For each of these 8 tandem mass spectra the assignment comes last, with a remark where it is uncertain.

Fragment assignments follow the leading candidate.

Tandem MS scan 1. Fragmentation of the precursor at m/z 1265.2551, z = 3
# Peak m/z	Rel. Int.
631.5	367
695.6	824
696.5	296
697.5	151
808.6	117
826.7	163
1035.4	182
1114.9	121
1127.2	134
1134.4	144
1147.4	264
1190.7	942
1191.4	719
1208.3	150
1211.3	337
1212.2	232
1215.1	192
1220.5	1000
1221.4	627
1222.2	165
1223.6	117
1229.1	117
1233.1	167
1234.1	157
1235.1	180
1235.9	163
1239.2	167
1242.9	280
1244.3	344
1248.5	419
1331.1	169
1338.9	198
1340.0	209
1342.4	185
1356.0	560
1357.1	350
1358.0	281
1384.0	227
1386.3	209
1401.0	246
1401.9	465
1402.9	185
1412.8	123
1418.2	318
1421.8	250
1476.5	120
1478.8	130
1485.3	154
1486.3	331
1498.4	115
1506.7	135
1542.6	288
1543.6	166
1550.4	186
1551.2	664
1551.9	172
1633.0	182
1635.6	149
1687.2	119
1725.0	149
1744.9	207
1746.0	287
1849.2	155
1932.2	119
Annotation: nothing assigned
Potential peptides: no peptide assigned

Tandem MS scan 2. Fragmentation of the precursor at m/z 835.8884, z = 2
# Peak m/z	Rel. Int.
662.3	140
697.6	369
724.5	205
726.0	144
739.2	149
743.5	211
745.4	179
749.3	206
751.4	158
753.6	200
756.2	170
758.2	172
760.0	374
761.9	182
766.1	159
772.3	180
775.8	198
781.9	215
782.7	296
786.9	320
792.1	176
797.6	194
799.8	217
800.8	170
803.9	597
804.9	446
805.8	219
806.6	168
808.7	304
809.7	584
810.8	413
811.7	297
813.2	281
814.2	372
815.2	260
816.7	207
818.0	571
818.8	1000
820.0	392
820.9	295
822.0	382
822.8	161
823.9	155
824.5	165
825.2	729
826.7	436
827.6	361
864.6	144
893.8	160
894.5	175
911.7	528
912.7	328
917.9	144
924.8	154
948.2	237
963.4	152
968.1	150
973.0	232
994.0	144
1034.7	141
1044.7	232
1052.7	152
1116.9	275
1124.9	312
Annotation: 743.5 (b7-NH3); 911.7 (y8); 912.7 (y8 isotope); 1124.9 (y10)
Potential peptides:
* VGENM(ox)NVTSDLNAYK, 30%

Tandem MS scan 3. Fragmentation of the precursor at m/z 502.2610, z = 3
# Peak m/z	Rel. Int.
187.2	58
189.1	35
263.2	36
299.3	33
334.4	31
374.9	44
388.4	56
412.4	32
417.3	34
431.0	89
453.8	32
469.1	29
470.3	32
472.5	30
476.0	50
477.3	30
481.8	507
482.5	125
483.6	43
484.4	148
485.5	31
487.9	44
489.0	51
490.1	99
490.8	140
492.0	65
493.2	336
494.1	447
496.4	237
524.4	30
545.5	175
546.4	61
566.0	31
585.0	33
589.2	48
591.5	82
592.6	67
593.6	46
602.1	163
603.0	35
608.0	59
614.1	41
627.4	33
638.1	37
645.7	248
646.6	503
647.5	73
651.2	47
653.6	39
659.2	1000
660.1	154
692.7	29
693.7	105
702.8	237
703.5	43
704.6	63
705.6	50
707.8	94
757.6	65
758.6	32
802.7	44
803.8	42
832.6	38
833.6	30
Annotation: 189.1 (b2); 374.9 (y6(2+)); 482.5 (y4); 483.6 (y4 isotope); 489.0 (y8(2+)); 496.4 (precursor-H2O(3+)); 545.5 (y9(2+)); 602.1 (y10(2+)); 659.2 (y11(2+)); 693.7 (y12-H2O(2+)); 702.8 (y12(2+)); 757.6 (b7); 758.6 (b7 isotope)
Potential peptides:
* TSNILLDHEYTAK, 35%

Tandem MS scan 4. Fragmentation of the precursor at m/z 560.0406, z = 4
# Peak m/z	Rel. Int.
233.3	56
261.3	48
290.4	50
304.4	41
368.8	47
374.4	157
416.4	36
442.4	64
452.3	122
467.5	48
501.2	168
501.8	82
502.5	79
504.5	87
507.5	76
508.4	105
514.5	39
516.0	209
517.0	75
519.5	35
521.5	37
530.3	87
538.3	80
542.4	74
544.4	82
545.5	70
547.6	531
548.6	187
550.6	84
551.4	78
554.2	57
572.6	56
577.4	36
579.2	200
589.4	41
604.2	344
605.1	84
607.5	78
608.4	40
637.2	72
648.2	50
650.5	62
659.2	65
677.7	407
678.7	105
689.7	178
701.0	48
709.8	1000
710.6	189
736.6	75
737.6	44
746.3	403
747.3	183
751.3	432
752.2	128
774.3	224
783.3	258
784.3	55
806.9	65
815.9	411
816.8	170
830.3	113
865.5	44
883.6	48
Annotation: nothing assigned
Potential peptides: no peptide assigned

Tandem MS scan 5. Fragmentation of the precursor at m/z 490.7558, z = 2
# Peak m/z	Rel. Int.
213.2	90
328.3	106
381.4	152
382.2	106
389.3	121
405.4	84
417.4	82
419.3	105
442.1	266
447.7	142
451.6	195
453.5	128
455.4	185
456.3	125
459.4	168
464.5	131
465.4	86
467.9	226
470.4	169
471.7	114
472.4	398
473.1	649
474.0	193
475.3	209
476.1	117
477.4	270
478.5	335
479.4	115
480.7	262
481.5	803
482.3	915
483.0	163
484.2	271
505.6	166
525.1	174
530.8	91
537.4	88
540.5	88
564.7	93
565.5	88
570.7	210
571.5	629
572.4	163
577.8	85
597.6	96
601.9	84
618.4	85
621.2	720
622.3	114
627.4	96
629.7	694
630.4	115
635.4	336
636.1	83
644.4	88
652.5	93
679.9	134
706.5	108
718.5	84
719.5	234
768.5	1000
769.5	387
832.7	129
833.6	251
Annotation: 213.2 (b2); 417.4 (b4); 477.4 (y4); 481.5 (precursor-H2O(2+)); 768.5 (y7); 769.5 (y7 isotope)
Potential peptides:
* LVGFSSDQK, 25%

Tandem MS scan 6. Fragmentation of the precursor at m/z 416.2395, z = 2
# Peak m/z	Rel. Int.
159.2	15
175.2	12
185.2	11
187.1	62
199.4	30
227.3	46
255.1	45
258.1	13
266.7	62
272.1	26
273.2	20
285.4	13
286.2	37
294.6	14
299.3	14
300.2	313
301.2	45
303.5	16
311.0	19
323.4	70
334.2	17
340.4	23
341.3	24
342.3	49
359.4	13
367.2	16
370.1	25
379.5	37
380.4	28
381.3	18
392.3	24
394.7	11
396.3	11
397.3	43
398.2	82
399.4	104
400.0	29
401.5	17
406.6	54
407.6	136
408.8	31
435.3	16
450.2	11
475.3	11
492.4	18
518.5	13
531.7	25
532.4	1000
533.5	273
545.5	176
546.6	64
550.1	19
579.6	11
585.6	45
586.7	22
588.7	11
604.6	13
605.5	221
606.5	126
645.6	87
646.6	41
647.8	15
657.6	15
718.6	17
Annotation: 187.1 (b2); 272.1 (a3); 300.2 (b3); 323.4 (y5(2+)); 397.3 (b4); 407.6 (precursor-H2O(2+)); 532.4 (y4); 533.5 (y4 isotope); 645.6 (y5); 646.6 (y5 isotope)
Potential peptides:
* DALPLFR, 50%

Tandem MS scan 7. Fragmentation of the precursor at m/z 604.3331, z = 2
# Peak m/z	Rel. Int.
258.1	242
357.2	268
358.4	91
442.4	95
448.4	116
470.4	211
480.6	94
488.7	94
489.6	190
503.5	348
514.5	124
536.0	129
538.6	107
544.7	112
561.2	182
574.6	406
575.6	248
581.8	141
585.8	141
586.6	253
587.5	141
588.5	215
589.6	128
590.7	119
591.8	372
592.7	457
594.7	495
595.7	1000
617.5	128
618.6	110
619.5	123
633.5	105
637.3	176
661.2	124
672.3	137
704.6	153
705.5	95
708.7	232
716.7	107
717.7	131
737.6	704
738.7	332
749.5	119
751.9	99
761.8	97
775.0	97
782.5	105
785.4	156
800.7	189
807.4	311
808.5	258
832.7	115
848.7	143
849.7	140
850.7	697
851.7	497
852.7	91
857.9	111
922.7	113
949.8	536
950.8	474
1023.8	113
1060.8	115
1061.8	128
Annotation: nothing assigned
Potential peptides: not identified

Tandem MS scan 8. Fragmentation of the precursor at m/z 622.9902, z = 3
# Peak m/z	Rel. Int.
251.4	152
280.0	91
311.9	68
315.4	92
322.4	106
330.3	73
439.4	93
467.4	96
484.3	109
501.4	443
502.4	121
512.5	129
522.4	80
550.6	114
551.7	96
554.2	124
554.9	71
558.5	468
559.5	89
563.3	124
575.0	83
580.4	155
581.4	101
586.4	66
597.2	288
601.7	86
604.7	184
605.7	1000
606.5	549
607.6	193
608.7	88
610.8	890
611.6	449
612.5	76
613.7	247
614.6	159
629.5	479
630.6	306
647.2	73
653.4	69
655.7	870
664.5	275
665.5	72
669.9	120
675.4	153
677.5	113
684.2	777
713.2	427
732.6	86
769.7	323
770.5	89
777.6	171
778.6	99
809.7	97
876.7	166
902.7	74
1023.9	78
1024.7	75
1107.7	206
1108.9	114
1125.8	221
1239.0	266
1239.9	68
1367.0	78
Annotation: nothing assigned
Potential peptides: no peptide assigned

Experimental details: Origin (species): Selaginella moellendorffii. Proteolysis: trypsin. The spectra were recorded on Orbitrap Fusion Lumos. MS2 resolution: low (0.5 m/z tolerance).